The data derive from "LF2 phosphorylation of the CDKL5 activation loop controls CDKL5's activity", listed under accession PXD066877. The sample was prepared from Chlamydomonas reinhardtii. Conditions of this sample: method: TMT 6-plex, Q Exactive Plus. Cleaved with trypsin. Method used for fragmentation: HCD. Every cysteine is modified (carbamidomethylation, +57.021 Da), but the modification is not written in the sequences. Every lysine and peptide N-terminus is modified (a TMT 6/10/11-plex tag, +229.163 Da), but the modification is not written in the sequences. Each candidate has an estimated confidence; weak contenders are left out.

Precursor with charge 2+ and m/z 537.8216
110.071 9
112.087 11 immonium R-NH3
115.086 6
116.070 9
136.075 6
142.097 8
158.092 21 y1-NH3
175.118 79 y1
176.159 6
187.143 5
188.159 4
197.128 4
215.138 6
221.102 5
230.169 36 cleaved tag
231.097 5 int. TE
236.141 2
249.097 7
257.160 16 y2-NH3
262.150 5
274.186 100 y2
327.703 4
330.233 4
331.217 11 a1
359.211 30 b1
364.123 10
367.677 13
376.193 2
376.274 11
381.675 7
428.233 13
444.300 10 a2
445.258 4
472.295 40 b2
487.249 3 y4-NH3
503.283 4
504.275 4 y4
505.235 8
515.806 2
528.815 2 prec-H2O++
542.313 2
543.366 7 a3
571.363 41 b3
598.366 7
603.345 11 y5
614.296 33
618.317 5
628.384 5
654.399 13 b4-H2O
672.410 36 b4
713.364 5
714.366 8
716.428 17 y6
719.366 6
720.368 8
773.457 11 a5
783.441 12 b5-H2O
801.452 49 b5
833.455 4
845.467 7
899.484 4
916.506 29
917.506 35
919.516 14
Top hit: ELVTEVR [0.99]
Calculated monoisotopic mass: 1073.6284 Da
Precursor mass error: +0.3 ppm
Bonds covered: 6 of 6
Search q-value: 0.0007
Protein: VHS domain-containing protein (CHLRE_13g585100v5, A0A2K3D0P9)
Position in protein: 245-251
Order not fixed by the main ion series: none